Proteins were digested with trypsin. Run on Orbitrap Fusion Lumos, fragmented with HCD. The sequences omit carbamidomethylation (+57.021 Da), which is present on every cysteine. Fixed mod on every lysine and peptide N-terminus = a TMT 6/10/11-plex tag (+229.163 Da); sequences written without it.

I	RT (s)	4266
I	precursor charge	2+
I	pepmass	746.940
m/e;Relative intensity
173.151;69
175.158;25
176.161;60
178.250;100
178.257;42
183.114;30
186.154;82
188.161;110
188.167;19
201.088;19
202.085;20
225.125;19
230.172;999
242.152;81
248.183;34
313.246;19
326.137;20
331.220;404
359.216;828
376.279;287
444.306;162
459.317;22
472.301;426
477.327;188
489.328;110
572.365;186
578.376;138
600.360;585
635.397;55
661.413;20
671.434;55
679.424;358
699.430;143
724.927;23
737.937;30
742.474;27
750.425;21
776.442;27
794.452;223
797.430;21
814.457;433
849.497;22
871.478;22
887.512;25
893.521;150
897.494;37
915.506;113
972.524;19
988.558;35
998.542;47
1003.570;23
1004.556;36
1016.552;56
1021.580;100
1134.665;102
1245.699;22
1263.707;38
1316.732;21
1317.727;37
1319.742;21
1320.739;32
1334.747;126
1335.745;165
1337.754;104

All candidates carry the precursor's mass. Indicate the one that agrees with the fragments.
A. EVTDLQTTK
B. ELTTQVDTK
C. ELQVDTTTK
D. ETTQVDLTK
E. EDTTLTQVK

Pick C, ELQVDTTTK.

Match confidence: confident
Interpreted peaks: 376.279 y1; 477.327 y2; 578.376 y3; 679.424 y4; 794.452 y5; 893.521 y6; 1021.580 y7; 1134.665 y8; 359.216 b1; 472.301 b2; 600.360 b3; 699.430 b4; 814.457 b5; 915.506 b6; 1016.552 b7; 459.317 y2-18; 661.413 y4-18; 776.442 y5-18; 1003.570 y7-18; 1004.556 y7-17; 797.430 b5-17; 897.494 b6-18; 998.542 b7-18; 331.220 a1; 444.306 a2; 572.365 a3; 671.434 a4; 887.512 a6; 988.558 a7; 737.937 prec-18^2; 242.152 internal LQ; 230.172 tag ion